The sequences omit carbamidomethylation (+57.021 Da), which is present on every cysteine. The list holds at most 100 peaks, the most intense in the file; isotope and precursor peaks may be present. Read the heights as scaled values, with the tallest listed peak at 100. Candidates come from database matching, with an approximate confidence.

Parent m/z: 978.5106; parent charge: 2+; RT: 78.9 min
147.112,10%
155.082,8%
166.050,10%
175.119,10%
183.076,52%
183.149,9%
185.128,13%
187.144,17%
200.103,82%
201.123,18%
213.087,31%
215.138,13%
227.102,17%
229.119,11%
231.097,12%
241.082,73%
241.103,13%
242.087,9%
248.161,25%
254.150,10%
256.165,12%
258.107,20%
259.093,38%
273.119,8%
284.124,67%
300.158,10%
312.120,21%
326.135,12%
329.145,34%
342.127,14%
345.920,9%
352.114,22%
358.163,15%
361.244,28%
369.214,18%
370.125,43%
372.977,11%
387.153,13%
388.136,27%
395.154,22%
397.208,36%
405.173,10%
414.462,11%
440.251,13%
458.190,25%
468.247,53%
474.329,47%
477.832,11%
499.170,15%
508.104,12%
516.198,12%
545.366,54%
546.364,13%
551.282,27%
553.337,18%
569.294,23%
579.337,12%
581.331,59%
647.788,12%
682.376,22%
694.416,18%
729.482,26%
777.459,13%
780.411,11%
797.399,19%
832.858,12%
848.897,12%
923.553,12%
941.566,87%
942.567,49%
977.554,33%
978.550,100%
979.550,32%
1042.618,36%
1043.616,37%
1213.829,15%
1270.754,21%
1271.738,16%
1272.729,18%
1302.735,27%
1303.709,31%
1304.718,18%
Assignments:
- y1, 147.11
- y2, 248.16
- y3, 361.24
- y4, 474.33
- y5, 545.37
- y7, 729.48
- y9, 941.57
- y10, 1042.62
- b2, 200.10
- b3, 329.15
- b4, 458.19
- y9-H2O, 923.55
- b2-NH3, 183.08
- b3-NH3, 312.12
- internal-ALA, 256.17
- internal-PDA, 284.12
- internal-DAL, 300.16
- internal-EEV, 358.16
- internal-EEE-H2O, 370.13
- internal-QEE, 387.15
- internal-EEE, 388.14
- internal-PDAL, 397.21
- internal-PDALA, 468.25
- internal-PDALAL, 581.33
- y9+i, 942.57
- y10+i, 1043.62
Interpretation: AQEEEVDLTPDALALLTK (near certain, 99%)
Modifications: none; Elemental formula: C85H142N20O32; Intensity explained: 48%; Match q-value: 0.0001; Taxon: Madurella mycetomatis; Measured neutral mass: 1955.007 Da

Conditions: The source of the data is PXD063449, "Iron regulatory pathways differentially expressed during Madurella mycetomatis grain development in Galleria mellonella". The sample comes from Madurella mycetomatis. Madurella mycetomatis grain formation was studied in a Galleria mellonella larval infection model by transcriptomics. Conditions of this sample: strain: MM55; material: mycelia; treatment: iron limitation; time: 7 days; medium: iron-deplete yeast nitrogen base with glucose and glutamine, pH 6.5; extract: SDS lysate, FASP tryptic digest. Proteins were subjected to digestion with trypsin. MS/MS on Q Exactive, fragmentation by HCD.